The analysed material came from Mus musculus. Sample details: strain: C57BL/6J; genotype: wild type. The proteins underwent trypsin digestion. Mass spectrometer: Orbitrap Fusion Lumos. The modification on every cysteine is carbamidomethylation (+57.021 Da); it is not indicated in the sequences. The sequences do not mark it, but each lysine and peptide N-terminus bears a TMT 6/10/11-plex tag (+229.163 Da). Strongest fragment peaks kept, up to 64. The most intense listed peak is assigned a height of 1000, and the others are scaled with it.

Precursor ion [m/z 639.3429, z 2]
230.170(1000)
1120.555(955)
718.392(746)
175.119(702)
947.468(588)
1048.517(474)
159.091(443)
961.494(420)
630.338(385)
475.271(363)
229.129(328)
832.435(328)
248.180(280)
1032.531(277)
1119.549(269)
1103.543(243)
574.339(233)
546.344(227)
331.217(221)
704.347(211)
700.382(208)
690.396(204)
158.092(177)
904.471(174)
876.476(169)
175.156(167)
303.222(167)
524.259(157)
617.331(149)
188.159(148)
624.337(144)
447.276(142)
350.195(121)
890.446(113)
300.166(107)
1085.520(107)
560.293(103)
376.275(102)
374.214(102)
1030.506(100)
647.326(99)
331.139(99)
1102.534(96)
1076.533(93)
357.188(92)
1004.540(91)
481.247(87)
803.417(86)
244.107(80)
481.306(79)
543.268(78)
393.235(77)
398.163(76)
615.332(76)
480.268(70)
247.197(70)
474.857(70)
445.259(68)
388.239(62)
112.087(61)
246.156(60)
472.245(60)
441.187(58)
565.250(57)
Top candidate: TGSVGSWGAAR
Confidence: 99%
Mods: only the fixed ones; Formula: C52[13C]4H89N16[15N]O17; Calculated mass: 1276.6727 Da; Precursor mass error: -1.1 ppm; Cleavages seen: 10 of 10; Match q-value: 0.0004; Protein's organism: Mus musculus; Measured neutral mass: 1276.671 Da
Explained peaks:
112.087  R-17 immonium
158.092  y1-17
159.091  W immonium
175.119  y1
229.129  y2-17
230.170  whole tag
244.107  int WG
246.156  y2
300.166  y3-17
303.222  a1
331.139  int GSW
331.217  b1
357.188  y4-17
374.214  y4
388.239  b2
447.276  a3
475.271  b3
543.268  y5-17
546.344  a4
560.293  y5
574.339  b4
630.338  precursor-18^2+
647.326  y6
690.396  a6
700.382  b6-18
704.347  y7
718.392  b6
803.417  y8
876.476  a7
890.446  y9
904.471  b7
947.468  y10
961.494  b8
1004.540  a9
1032.531  b9